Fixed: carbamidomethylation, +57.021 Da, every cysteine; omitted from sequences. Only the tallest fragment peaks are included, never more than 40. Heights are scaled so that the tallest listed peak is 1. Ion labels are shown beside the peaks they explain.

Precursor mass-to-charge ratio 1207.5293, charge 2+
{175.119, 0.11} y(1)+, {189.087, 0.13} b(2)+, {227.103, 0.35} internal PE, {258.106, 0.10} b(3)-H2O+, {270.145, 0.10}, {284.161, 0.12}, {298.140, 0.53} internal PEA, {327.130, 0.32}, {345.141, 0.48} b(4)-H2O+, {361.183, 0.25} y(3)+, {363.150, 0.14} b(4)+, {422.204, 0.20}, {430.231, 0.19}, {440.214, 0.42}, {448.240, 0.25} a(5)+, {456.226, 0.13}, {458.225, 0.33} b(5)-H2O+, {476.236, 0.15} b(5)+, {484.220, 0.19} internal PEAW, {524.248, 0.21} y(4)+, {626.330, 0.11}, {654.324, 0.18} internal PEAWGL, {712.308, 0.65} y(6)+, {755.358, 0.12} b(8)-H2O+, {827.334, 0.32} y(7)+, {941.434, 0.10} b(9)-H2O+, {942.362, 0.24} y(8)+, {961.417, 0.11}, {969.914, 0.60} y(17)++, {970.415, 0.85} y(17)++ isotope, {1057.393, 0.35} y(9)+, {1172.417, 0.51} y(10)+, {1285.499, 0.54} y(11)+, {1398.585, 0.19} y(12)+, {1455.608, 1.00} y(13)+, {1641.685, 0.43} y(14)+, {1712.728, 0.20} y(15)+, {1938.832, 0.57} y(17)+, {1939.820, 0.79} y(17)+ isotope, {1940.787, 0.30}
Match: TSSSLPEAWGLLDDDDGMYGER
ID confidence: secure, 99%
PTMs: none
Mass error: +2.5 ppm
Bond coverage: 16 of 21
From protein: Protein phosphatase 1 regulatory subunit 15A (PPP1R15A, O75807)
Residues: 100-121
Neutral mass: 2413.044 Da

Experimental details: Sample from Homo sapiens. Digestion enzyme: trypsin. The fragments were produced by HCD.